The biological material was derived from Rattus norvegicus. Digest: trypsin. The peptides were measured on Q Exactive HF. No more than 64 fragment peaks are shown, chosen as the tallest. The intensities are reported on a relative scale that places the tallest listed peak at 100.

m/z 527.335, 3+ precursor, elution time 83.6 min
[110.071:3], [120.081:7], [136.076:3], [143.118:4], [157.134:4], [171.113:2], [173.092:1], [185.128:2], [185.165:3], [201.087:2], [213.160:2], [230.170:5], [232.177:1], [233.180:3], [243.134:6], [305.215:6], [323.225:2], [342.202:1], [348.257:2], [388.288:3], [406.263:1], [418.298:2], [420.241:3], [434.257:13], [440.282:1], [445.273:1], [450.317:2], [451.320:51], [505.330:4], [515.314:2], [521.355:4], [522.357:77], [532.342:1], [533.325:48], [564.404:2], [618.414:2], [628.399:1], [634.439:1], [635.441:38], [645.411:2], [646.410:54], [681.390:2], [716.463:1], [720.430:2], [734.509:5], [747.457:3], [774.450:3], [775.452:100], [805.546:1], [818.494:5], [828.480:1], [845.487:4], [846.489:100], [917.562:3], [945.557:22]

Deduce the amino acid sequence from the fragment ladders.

The precursor ion at m/z 527.335 carries charge 3+, so its neutral mass is 1578.983 Da.

Starting from water plus a proton (19.018), the y series reads from the C-terminus:
y1 451.320: +432.302 = K(+304.21)
y2 522.357: +71.037 = A
y3 635.441: +113.084 = L/I
y4 734.509: +99.068 = V
y5 805.546: +71.037 = A
MH+ minus the last y ion: 774.44 = a stretch of undetermined residues

With a proton (1.007) as the starting point, the b ladder from the N-terminus reads:
b1 434.257: +433.250 = E with the terminal +304.21
b2 533.325: +99.068 = V
b3 646.410: +113.085 = L/I
b4 775.452: +129.042 = E
b5 846.489: +71.037 = A
b6 945.557: +99.068 = V
From the end of the b ladder to the whole peptide (MH+, less water): 616.42 = a stretch of undetermined residues

The matching peptide is (tmtpro)-EVLEAVLAK(tmtpro); 1578.984 Da is its calculated mass. The mass differences alone cannot distinguish L from I.

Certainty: very high
Peak annotations: 143.12 is internal AV-CO; 157.13 is internal LA-CO; 171.11 is internal AV; 173.09 is internal EA-CO; 185.13 is internal LA; 185.17 is internal VL-CO; 201.09 is internal EA; 213.16 is internal VL; 243.13 is internal LE; 305.22 is whole tag; 342.20 is internal VLE; 406.26 is a1; 434.26 is b1; 451.32 is y1; 505.33 is a2; 515.31 is b2-H2O; 522.36 is y2; 533.33 is b2; 618.41 is a3; 628.40 is b3-H2O; 635.44 is y3; 646.41 is b3; 734.51 is y4; 747.46 is a4; 775.45 is b4; 805.55 is y5; 818.49 is a5; 828.48 is b5-H2O; 846.49 is b5; 917.56 is y6-NH3; 945.56 is b6